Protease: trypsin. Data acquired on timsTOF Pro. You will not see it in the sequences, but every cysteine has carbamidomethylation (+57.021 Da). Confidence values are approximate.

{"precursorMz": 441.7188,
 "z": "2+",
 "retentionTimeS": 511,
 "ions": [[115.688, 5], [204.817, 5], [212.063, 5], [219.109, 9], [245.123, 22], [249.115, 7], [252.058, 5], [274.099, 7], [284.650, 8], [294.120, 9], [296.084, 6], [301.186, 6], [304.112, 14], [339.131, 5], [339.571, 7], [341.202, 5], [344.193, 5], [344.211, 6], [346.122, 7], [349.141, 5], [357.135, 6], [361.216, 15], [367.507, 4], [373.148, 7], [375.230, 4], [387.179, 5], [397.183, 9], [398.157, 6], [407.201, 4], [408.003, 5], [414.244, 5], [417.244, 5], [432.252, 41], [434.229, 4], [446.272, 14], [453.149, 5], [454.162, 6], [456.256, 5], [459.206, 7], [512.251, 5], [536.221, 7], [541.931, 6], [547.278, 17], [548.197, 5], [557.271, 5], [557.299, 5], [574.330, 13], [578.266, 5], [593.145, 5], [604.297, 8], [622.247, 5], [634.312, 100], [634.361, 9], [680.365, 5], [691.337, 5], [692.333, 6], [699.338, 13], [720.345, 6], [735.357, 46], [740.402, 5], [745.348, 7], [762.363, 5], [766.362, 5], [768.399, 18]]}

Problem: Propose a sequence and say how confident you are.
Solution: FTSDAVSR (high)

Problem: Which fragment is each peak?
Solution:
361.216,y3 +VSR
432.252,y4 +A
547.278,y5 +D
634.312,y6 +S
735.357,y7 +T
245.123,y2-17
344.193,y3-17
414.244,y4-18
274.099,int. SDA
304.112,int. TSD

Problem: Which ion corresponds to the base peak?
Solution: Assignment for m/z 634.312: y6, i.e. the last 6 residues (SDAVSR), charge 1+.

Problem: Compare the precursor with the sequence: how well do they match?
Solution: Referenced to the computed m/z of 441.7194, the error is -1.4 ppm.

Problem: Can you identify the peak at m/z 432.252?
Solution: For m/z 432.252, the assignment is y4: the last 4 residues (AVSR), charge 1+.